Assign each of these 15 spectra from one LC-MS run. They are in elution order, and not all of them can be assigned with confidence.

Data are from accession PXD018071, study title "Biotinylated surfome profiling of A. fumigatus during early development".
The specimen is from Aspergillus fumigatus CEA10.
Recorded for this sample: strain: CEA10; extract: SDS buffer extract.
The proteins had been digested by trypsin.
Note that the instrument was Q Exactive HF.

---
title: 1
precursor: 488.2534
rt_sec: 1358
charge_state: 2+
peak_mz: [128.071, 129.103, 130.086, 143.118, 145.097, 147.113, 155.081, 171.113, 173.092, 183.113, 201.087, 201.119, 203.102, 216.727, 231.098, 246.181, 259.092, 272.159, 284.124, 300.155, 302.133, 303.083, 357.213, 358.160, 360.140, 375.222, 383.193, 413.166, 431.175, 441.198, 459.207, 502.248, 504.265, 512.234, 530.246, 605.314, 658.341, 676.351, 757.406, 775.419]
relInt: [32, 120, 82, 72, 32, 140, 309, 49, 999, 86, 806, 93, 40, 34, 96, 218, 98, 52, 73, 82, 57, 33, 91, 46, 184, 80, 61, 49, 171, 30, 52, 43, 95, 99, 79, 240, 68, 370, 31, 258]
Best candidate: AEVATEEVK 99%
Formula: C41H70N10O17 | Theoretical neutral mass: 974.4920 Da | Measured neutral mass: 974.492 Da
Fragment ions:
129.103 → y1-H2O
130.086 → y1-NH3
143.118 → internal VA-CO
147.113 → y1
171.113 → internal VA
173.092 → a2
201.087 → b2
203.102 → internal TE-CO
231.098 → internal TE
246.181 → y2
259.092 → internal EE
272.159 → a3
284.124 → internal ATE-H2O
300.155 → b3
302.133 → internal ATE
357.213 → y3-H2O
358.160 → internal EEV
360.140 → internal TEE
375.222 → y3
431.175 → internal ATEE
459.207 → internal TEEV
504.265 → y4
605.314 → y5
658.341 → y6-H2O
676.351 → y6
757.406 → y7-H2O
775.419 → y7

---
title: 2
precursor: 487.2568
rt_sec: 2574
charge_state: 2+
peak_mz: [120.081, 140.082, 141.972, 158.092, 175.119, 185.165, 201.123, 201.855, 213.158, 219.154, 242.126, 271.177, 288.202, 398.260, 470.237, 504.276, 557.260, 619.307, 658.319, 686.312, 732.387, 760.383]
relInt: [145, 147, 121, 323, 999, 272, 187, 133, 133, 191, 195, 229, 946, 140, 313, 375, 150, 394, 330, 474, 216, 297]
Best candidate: (+27.99)-GRLDSELR 90%
Formula: C39H68N14O15 | Theoretical neutral mass: 972.4989 Da | Measured neutral mass: 972.499 Da
Fragment ions:
158.092 → y1-NH3
175.119 → y1
242.126 → b2
271.177 → y2-NH3
288.202 → y2
470.237 → b4
504.276 → y4
557.260 → b5
619.307 → y5
658.319 → a6
686.312 → b6
732.387 → y6

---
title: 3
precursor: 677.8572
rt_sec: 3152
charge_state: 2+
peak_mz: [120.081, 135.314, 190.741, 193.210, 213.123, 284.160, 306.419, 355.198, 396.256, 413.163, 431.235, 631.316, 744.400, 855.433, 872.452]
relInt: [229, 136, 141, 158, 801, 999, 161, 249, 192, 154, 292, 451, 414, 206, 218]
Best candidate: (+27.99)-ALAAQQLAEQQR 90%
Formula: C56H95N19O20 | Theoretical neutral mass: 1353.7001 Da | Measured neutral mass: 1353.700 Da
Fragment ions:
213.123 → b2
284.160 → b3
355.198 → b4
431.235 → y3
631.316 → y5
744.400 → y6
855.433 → y7-NH3
872.452 → y7

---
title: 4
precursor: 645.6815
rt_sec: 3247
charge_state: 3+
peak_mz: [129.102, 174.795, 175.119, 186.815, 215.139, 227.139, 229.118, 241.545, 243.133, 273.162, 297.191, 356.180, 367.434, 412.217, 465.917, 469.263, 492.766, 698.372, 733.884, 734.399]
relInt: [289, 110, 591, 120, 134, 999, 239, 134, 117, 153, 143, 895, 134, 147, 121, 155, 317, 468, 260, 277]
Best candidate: (+27.99)-VVEIAPAKDLPNDVRDR 40%; else other 60%
Measured neutral mass: 1934.023 Da
Fragment ions:
175.119 → y1
215.139 → internal EI-CO
227.139 → b2
229.118 → internal VE
243.133 → internal EI
273.162 → y4++
297.191 → internal PAK
356.180 → b3
412.217 → internal PAKD
469.263 → b4
492.766 → y8++
698.372 → y12++
733.884 → y13++

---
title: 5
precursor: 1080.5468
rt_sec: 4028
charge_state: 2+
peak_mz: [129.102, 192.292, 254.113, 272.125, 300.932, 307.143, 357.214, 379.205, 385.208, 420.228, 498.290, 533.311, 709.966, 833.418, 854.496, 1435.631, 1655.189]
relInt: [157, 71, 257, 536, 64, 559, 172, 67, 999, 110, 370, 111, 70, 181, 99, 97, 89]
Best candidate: (+27.99)-VSGLLVKEGDSVDGQDLIC(+57.02)K 40%; else other 60%
Measured neutral mass: 2159.079 Da
Fragment ions:
129.102 → y1-H2O
254.113 → b3-H2O
272.125 → b3
307.143 → y2
357.214 → a4
385.208 → b4
420.228 → y3
498.290 → b5
533.311 → y4
833.418 → y7
854.496 → b8
1435.631 → y13

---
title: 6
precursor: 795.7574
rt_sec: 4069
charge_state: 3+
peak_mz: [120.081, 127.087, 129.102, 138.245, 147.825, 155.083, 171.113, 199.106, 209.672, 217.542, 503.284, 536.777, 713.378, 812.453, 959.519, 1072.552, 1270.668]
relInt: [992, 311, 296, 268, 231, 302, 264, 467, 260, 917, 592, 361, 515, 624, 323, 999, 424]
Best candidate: KVEN(+0.98)AGIVFVGPTPETIEALGDK 80%; else other 20%
Measured neutral mass: 2384.250 Da
Fragment ions:
120.081 → Imm-F
127.087 → internal GP-CO
129.102 → y1-H2O
155.083 → internal GP
171.113 → internal GI
199.106 → internal PT
503.284 → y5
536.777 → y10++
713.378 → b7
812.453 → b8
959.519 → b9
1072.552 → y10
1270.668 → y12

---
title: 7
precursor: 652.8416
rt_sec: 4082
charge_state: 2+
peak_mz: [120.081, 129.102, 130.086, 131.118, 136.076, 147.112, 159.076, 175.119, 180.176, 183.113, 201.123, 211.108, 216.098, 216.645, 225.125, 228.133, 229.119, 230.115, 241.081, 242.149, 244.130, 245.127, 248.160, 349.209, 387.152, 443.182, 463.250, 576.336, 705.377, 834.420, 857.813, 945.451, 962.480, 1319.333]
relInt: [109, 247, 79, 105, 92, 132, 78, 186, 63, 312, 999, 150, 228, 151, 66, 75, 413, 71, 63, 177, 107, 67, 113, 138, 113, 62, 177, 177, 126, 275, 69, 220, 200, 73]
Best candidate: EVIQEELNTTK with an M+1 precursor 99%
Formula: C55H94N14O22 | Theoretical neutral mass: 1302.6667 Da | Measured neutral mass: 1303.669 Da (M+1 peak)
Fragment ions:
129.102 → y1-H2O
130.086 → y1-NH3
147.112 → y1
201.123 → a2
211.108 → b2-H2O
216.098 → internal NT
228.133 → internal LN
229.119 → b2
242.149 → internal IQ
248.160 → y2
349.209 → y3
387.152 → internal QEE
463.250 → y4
576.336 → y5
705.377 → y6
834.420 → y7
945.451 → y8-NH3
962.480 → y8

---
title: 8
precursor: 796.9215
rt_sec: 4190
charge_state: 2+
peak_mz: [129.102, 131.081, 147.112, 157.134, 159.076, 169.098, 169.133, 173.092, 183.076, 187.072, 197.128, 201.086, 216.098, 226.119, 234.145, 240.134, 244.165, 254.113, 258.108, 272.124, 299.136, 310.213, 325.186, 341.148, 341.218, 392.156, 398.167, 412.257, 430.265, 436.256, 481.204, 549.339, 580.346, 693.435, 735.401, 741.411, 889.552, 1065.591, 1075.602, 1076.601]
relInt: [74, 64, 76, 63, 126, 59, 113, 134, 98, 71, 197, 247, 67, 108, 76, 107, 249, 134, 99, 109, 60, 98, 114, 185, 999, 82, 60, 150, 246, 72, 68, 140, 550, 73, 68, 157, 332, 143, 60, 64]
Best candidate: EAASSAGEPVIPAAPPK with an M+1 precursor 99%
Formula: C70H114N18O24 | Theoretical neutral mass: 1590.8253 Da | Measured neutral mass: 1591.828 Da (M+1 peak)
Fragment ions:
129.102 → y1-H2O
131.081 → internal AS-CO
147.112 → y1
159.076 → internal AS
169.098 → internal PA
169.133 → internal PV-CO
173.092 → a2
183.076 → b2-H2O
187.072 → internal GE
197.128 → internal PV
201.086 → b2
216.098 → internal SAG
240.134 → internal PAA
244.165 → y2
254.113 → b3-H2O
258.108 → internal AGE
272.124 → b3
310.213 → internal PVI
341.148 → b4-H2O
341.218 → y3
412.257 → y4
549.339 → internal PVIPAA
580.346 → y6
693.435 → y7
889.552 → y9
1075.602 → y11
1076.601 → y11 iso1

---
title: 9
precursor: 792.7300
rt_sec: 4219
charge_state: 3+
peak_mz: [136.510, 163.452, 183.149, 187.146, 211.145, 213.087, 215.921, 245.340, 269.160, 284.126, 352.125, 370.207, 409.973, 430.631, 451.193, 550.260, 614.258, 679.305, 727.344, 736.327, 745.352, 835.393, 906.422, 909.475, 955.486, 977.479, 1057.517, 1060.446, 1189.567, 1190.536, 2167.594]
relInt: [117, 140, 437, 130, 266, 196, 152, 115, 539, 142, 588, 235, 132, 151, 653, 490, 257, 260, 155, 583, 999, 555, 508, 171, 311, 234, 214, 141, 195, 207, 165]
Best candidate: (+27.99)-EGHVVEGVAAETITPIPYDTHI 90%
Formula: C106H162N26O36 | Theoretical neutral mass: 2375.1645 Da | Measured neutral mass: 2375.168 Da
Fragment ions:
183.149 → internal PI-CO
211.145 → internal PI
269.160 → y2
352.125 → b3
370.207 → y3
451.193 → b4
550.260 → b5
614.258 → internal PYDTH
679.305 → b6
727.344 → y6-H2O
736.327 → b7
745.352 → y6
835.393 → b8
906.422 → b9
955.486 → y8
977.479 → b10

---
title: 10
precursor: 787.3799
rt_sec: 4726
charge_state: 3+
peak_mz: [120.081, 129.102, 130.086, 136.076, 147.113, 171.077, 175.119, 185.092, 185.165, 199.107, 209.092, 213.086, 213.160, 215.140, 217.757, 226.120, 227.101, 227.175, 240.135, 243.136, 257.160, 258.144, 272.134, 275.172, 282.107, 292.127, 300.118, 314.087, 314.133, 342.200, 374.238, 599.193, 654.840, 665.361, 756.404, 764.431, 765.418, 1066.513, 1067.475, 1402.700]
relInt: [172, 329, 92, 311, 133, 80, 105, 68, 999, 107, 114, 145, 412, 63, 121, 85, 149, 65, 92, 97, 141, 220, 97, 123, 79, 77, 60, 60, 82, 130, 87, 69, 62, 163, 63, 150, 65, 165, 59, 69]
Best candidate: VIETSPESN(+0.98)GDEHTVVGSFVQK 90%
Formula: C101H158N26O39 | Theoretical neutral mass: 2359.1179 Da | Measured neutral mass: 2359.118 Da
Fragment ions:
120.081 → Imm-F
129.102 → y1-H2O
130.086 → y1-NH3
147.113 → y1
185.092 → internal SP
185.165 → a2
199.107 → internal PE-CO
209.092 → internal PE-H2O
213.160 → b2
215.140 → internal IE-CO
227.101 → internal PE
243.136 → internal IE
257.160 → y2-H2O
258.144 → y2-NH3
275.172 → y2
292.127 → internal GSF
314.133 → internal SPE
342.200 → b3
374.238 → y3
665.361 → y6
764.431 → y7
1402.700 → y13

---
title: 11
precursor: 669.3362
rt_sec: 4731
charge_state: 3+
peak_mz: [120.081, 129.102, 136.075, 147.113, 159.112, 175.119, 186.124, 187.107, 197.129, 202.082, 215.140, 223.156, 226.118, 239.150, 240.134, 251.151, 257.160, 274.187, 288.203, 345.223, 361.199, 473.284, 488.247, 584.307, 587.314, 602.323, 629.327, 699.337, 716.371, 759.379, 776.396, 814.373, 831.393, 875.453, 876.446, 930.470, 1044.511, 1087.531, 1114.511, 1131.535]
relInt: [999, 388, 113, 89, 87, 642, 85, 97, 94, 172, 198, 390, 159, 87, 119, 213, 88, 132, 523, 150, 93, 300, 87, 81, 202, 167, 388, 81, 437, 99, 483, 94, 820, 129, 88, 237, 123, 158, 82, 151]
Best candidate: KQSN(+0.98)GLFVSNVDNEQAVR 98%
Formula: C84H136N26O31 | Theoretical neutral mass: 2004.9865 Da | Measured neutral mass: 2004.987 Da
Fragment ions:
120.081 → b2-H2O++
159.112 → internal VS-CO
175.119 → y1
187.107 → internal VS
202.082 → internal SN
239.150 → b2-H2O
240.134 → b2-NH3
257.160 → b2
274.187 → y2
345.223 → y3
473.284 → y4
584.307 → y5-H2O
602.323 → y5
629.327 → b6
699.337 → y6-NH3
716.371 → y6
759.379 → b7-NH3
776.396 → b7
814.373 → y7-NH3
831.393 → y7
875.453 → b8
930.470 → y8
1044.511 → y9
1114.511 → y10-NH3
1131.535 → y10

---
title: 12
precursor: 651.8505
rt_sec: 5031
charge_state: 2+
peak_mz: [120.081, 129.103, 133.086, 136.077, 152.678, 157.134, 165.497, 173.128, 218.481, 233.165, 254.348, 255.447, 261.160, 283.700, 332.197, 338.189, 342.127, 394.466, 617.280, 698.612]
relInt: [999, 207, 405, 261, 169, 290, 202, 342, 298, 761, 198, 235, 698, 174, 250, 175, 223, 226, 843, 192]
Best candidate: LFALQIPDEEK 65%; else other 35%
Measured neutral mass: 1301.686 Da
Fragment ions:
120.081 → Imm-F
129.103 → y1-H2O
233.165 → a2
261.160 → b2
332.197 → b3
342.127 → internal PDE
617.280 → y5

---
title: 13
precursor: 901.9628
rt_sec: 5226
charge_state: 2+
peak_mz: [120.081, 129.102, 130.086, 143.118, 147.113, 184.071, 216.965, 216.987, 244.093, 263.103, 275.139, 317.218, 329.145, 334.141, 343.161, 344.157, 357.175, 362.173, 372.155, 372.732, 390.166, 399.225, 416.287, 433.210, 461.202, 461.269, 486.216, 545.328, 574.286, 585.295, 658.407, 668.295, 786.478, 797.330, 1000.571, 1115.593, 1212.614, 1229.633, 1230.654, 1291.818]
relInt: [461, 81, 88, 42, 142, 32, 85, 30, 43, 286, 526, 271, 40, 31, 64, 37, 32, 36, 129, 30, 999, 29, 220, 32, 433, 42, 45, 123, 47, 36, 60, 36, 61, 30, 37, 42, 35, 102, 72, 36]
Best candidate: (+27.99)-VFDALNDVDQLEVGIK 85%; else other 15%
Formula: C80H127N19O28 | Theoretical neutral mass: 1801.9098 Da | Measured neutral mass: 1801.911 Da
Fragment ions:
120.081 → Imm-F
129.102 → y1-H2O
130.086 → y1-NH3
147.113 → y1
244.093 → internal DQ
263.103 → internal FD
275.139 → b2
317.218 → y3
329.145 → internal NDV
334.141 → internal FDA
343.161 → internal LND
357.175 → internal DQL
362.173 → a3
372.155 → b3-H2O
390.166 → b3
399.225 → internal LEVG
416.287 → y4
433.210 → a4
461.202 → b4
486.216 → internal DQLE
545.328 → y5
574.286 → b5
658.407 → y6
786.478 → y7
1000.571 → y9
1115.593 → y10
1212.614 → y11-NH3
1229.633 → y11

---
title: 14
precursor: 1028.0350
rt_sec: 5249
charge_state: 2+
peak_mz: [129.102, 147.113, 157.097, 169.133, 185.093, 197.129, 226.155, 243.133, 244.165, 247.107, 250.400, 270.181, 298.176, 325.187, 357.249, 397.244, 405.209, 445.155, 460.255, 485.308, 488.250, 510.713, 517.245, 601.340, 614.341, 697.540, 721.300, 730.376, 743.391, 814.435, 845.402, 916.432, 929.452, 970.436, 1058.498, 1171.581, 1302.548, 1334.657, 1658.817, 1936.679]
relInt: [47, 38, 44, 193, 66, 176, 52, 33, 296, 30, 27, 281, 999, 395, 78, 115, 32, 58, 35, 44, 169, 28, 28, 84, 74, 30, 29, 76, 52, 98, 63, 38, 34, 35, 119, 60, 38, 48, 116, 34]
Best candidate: (+27.99)-GVIVPVQYLEDAEEQLPK 85%; else other 15%
Formula: C93H147N21O31 | Theoretical neutral mass: 2054.0572 Da | Measured neutral mass: 2054.055 Da
Fragment ions:
129.102 → y1-H2O
147.113 → y1
157.097 → a2
169.133 → internal VP-CO
185.093 → b2
197.129 → internal VP
226.155 → y2-H2O
243.133 → internal LE
244.165 → y2
270.181 → a3
298.176 → b3
325.187 → internal PVQ
357.249 → y3
397.244 → b4
405.209 → internal QYL
445.155 → internal EDAE
485.308 → y4
488.250 → internal PVQY
614.341 → y5
730.376 → internal PVQYLE
743.391 → y6
814.435 → y7
929.452 → y8
1058.498 → y9
1171.581 → y10
1334.657 → y11
1658.817 → y14

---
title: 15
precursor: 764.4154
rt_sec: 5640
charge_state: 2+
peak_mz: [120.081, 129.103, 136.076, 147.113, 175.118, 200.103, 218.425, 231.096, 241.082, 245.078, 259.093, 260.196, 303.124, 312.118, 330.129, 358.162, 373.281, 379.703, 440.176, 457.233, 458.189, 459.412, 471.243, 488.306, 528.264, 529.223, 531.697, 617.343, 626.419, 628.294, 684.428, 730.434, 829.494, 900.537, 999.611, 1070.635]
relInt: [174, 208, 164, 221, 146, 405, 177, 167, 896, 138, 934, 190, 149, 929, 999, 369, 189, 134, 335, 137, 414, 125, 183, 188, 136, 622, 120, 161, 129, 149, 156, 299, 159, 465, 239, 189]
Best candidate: (+27.99)-ETAQAVAVLEDLIK 90%
Formula: C67H114N16O24 | Theoretical neutral mass: 1526.8192 Da | Measured neutral mass: 1526.816 Da
Fragment ions:
129.103 → y1-H2O
147.113 → y1
200.103 → internal AQ
231.096 → a2
241.082 → b2-H2O
245.078 → internal ED
259.093 → b2
260.196 → y2
312.118 → b3-H2O
330.129 → b3
358.162 → internal LED
373.281 → y3
440.176 → b4-H2O
458.189 → b4
471.243 → internal LEDL
488.306 → y4
529.223 → b5
617.343 → y5
628.294 → b6
730.434 → y6
829.494 → y7
900.537 → y8
999.611 → y9
1070.635 → y10